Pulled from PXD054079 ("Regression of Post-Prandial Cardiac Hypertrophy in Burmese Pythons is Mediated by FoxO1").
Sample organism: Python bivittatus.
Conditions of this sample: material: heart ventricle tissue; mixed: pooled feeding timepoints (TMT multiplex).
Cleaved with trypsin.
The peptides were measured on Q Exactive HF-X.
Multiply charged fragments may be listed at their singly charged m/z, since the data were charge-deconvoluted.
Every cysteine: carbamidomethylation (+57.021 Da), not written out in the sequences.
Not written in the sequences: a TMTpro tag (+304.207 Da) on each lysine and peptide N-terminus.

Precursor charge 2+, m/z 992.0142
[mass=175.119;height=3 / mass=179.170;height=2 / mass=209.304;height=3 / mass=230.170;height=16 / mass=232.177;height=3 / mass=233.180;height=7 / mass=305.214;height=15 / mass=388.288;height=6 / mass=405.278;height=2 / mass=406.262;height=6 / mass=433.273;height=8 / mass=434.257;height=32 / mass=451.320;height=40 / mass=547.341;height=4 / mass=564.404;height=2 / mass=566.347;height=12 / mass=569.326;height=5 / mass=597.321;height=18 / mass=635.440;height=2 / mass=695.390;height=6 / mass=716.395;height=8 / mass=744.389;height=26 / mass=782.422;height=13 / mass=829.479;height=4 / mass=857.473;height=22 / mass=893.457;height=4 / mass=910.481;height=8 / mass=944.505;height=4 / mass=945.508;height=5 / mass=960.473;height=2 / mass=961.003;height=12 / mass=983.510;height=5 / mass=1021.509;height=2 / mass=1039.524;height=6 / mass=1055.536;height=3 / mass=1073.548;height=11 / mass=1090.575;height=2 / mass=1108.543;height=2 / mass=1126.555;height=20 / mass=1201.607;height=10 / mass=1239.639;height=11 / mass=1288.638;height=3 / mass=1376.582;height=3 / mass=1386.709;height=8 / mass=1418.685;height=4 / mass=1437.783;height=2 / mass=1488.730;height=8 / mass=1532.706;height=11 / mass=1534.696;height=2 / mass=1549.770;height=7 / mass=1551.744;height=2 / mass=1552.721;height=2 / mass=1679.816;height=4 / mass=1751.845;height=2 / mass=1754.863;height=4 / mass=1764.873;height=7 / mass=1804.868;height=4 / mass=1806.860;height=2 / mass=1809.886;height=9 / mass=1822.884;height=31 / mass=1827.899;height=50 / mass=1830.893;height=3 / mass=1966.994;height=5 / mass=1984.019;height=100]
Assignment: EYFLSEQSEDK
Match confidence: confident
Elemental formula: C76[13C]14H137N15[15N]4O30 | Precursor error: +0.4 ppm | Share of listed intensity explained: 50% | Bond coverage: 10 of 10 | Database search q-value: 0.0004 | Source protein: Kelch-like protein 41 (KLHL41, A0A9F2N2A7) | Taxon: Python bivittatus | Residues the ladder does not order: none
Explained peaks: intact tag = 305.214, a1 = 406.262, b1 = 434.257, y1 = 451.320, y2 = 566.347, a2 = 569.326, b2 = 597.321, y3 = 695.390, a3 = 716.395, b3 = 744.389, y4 = 782.422, a4 = 829.479, b4 = 857.473, y5-NH3 = 893.457, y5 = 910.481, b5 = 944.505, prec-NH3++ = 983.510, y6-H2O = 1021.509, y6 = 1039.524, b6-H2O = 1055.536, b6 = 1073.548, y7-H2O = 1108.543, y7 = 1126.555, b7 = 1201.607, y8 = 1239.639, b8 = 1288.638, y9 = 1386.709, b10 = 1532.706, y10 = 1549.770